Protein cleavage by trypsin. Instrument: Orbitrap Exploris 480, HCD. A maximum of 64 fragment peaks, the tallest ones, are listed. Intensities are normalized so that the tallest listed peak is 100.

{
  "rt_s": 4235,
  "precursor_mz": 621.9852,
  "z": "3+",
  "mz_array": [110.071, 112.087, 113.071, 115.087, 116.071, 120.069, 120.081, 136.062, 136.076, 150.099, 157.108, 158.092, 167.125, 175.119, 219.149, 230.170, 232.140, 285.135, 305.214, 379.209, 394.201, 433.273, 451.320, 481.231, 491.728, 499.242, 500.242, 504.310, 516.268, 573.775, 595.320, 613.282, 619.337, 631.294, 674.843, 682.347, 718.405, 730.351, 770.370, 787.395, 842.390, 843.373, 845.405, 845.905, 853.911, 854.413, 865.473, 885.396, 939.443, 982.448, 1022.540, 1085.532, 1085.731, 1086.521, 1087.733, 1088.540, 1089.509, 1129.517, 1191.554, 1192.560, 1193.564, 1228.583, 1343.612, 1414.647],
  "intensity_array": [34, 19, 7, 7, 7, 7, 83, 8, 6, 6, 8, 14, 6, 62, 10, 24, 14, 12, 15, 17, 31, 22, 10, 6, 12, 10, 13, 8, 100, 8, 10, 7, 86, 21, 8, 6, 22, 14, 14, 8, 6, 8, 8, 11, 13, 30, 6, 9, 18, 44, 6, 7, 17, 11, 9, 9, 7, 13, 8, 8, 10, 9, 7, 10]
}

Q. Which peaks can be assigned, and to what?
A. y1 (175.119) | y2 (232.140) | y3 (379.209) | y4 (516.268) | y5 (631.294) | y6 (787.395) | y6++ (394.201) | y8++ (500.242) | y9++ (573.775) | b1 (433.273) | b2 (504.310) | b3 (619.337) | b4 (718.405) | b5 (865.473) | b9++ (674.843) | y1-H2O (157.108) | y1-NH3 (158.092) | y4-NH3 (499.242) | y5-H2O (613.282) | y6-NH3 (770.370) | y7-NH3 (885.396) | y8-NH3 (982.448) | y8-NH3++ (491.728) | y9-NH3 (1129.517) | y10-NH3 (1228.583) | y11-NH3 (1343.612) | y12-NH3 (1414.647) | internal HF (285.135) | imm H (110.071) | imm R-NH3 (112.087) | imm F (120.081) | intact tag (305.214)

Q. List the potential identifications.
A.
- [TMTpro]-QADVFPDRDHFGR	confident

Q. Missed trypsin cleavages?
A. 1, after R8.

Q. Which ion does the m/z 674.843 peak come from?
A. m/z 674.843 corresponds to b9++, i.e. the first 9 residues (QADVFPDRD), charge 2+.

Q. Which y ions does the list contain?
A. y1, y2, y3, y4, y5, y6, y8 and y9.